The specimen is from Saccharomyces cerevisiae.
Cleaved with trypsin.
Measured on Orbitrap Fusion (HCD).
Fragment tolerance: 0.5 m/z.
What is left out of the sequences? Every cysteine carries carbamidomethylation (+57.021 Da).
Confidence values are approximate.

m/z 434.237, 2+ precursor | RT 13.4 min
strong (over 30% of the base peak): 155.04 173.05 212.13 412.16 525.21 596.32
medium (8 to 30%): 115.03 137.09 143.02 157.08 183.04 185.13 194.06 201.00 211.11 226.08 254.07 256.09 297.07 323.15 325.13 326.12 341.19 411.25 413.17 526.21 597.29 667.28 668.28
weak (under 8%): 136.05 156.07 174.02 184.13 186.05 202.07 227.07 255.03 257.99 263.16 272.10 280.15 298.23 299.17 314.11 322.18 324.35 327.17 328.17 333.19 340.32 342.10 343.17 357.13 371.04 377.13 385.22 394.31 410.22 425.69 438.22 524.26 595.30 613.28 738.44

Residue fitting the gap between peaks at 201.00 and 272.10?
The separation is 71.10, consistent with alanine (A) at residue mass 71.04.

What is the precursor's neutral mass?
Neutral mass: 866.459 Da; formula: (m/z − 1.00728) × 2.

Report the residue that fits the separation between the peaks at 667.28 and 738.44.
A residue mass of 71.04, that of alanine (A), matches the observed gap of 71.16.

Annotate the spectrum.
155.04 (y1), 212.13 (y2), 341.19 (y3), 412.16 (y4), 525.21 (y5), 596.32 (y6), 667.28 (y7), 738.44 (y8), 201.00 (b2), 272.10 (b3), 343.17 (b4), 137.09 (y1-18), 194.06 (y2-18), 323.15 (y3-18), 183.04 (b2-18), 254.07 (b3-18), 325.13 (b4-18), 438.22 (b5-18), 173.05 (a2), 413.17 (y4 iso1), 526.21 (y5 iso1), 597.29 (y6 iso1), 668.28 (y7 iso1)

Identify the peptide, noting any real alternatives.
EAAAIAEGK(+8)
Assignment confidence: firm, 99%
Close rivals: n/a

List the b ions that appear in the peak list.
b2, b3 and b4.

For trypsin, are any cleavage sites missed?
Missed sites: 0.

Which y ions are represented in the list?
y1, y2, y3, y4, y5, y6, y7 and y8.